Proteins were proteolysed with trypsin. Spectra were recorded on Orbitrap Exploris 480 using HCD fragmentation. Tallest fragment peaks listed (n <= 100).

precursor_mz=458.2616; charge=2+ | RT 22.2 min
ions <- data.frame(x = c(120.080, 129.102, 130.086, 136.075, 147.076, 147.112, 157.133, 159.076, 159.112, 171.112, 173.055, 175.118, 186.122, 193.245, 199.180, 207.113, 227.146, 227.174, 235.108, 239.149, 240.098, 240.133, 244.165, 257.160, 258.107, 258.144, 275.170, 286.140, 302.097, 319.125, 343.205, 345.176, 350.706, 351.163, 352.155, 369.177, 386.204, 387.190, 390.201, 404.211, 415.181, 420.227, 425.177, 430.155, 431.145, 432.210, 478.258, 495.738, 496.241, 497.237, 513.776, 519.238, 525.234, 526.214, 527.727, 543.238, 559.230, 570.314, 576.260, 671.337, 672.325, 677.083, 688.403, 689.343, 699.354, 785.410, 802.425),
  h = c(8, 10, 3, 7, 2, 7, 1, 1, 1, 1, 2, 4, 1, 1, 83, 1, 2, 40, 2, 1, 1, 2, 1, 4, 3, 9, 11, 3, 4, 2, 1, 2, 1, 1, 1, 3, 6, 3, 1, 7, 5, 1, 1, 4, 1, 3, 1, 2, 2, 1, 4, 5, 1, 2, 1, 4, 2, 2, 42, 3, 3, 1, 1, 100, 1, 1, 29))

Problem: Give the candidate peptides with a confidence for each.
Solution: ILIGDEQK
Assignment confidence: secure

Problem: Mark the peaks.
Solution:
mz,ion
129.102,y_1-H2O
130.086,y_1-NH3
147.112,y_1
171.112,int(IG)
173.055,int(GD)
199.180,a_2
227.174,b_2
240.098,int(EQ-H2O)
257.160,y_2-H2O
258.107,int(EQ)
258.144,y_2-NH3
275.170,y_2
286.140,int(IGD)
302.097,int(GDE)
345.176,y_6++
386.204,y_3-H2O
387.190,y_3-NH3
404.211,y_3
415.181,int(IGDE)
430.155,int(GDEQ)
519.238,y_4
559.230,y_5-NH3
576.260,y_5
671.337,y_6-H2O
689.343,y_6
802.425,y_7